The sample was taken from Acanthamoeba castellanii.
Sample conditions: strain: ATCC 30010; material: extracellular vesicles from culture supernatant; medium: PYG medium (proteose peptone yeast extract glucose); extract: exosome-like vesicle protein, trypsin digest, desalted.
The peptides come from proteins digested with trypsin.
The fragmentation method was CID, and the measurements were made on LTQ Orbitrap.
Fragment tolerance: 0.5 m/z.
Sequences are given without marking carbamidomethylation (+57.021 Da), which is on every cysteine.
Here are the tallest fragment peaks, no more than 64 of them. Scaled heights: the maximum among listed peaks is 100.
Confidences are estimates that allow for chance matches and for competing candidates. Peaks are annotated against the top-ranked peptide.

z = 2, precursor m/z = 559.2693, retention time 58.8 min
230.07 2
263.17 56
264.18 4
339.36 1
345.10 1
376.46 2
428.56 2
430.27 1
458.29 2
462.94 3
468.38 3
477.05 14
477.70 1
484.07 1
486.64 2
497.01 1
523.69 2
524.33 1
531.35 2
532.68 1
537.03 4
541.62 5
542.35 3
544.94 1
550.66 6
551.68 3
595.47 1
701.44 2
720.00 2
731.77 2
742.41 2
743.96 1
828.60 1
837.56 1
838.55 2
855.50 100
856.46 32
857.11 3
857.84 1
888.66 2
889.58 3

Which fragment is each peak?
| m/z | ion |
|---|---|
| 263.17 | y2 |
| 376.46 | y3 |
| 888.66 | y7 |
| 458.29 | b4 |
| 855.50 | b7 |
| 477.05 | b8 2+ |
| 856.46 | b7 13C |

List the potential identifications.
NDDLHFLPF (99%)